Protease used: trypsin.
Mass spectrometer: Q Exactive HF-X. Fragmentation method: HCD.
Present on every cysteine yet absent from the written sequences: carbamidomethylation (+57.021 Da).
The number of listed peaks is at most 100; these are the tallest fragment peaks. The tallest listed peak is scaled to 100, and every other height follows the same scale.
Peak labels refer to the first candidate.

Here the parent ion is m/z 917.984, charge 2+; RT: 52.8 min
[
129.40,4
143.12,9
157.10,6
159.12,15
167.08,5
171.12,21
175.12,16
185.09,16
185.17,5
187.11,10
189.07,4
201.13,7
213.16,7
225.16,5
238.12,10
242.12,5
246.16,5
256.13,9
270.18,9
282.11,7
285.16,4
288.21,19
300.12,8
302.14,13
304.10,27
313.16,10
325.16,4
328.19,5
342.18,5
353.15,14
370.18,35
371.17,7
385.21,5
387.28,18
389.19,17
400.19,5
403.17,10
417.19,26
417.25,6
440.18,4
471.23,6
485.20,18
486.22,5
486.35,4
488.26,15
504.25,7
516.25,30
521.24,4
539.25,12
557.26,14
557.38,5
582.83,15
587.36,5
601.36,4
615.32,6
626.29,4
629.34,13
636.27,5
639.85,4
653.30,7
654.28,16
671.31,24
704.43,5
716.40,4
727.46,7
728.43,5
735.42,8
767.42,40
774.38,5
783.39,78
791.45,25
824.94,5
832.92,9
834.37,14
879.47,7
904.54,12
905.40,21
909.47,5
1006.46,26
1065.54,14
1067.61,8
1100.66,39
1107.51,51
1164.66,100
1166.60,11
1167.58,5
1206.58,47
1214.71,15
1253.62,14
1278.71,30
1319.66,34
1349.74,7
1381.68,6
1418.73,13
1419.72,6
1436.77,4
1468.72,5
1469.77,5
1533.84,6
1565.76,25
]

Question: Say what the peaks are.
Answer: [(175.12, "y1 +R"), (288.21, "y2 +L"), (387.28, "y3 +V"), (486.35, "y4 +V"), (557.38, "y5 +A"), (704.43, "y6 +M[Oxidation]"), (791.45, "y7 +S"), (904.54, "y8 +L"), (1067.61, "y9 +Y"), (1164.66, "y10 +P"), (582.83, "y10^2"), (1278.71, "y11 +N"), (639.85, "y11^2"), (1349.74, "y12 +A"), (1436.77, "y13 +S"), (1533.84, "y14 +P"), (767.42, "y14^2"), (824.94, "y15^2 +D"), (187.11, "b2 +SV"), (302.14, "b3 +D"), (486.22, "b5 +PS"), (557.26, "b6 +A"), (671.31, "b7 +N"), (727.46, "y7-64"), (1100.66, "y10-64"), (1214.71, "y11-64"), (735.42, "y14-64^2"), (539.25, "b6-18"), (653.30, "b7-18"), (654.28, "b7-17"), (159.12, "a2"), (909.47, "precursor-17^2"), (238.12, "internal PSA-18"), (256.13, "internal PSA"), (270.18, "internal AVV"), (282.11, "internal DPS-18"), (300.12, "internal DPS"), (370.18, "internal PSAN"), (488.26, "internal NPYL")]

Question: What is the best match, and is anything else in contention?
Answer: SVDPSANPYLSM[Oxidation]AVVLR [99%]
Further peaks fit a co-eluting peptide: GMDIVIVTTANTDEEAR [z=2] - b2 189.07, y2 246.16, b3 304.10, b4 417.19, y4 504.25, b5 516.25, b6 629.34, y7 834.37, y9 1006.46, y10 1107.51, y11 1206.58, y12 1319.66, y13 1418.73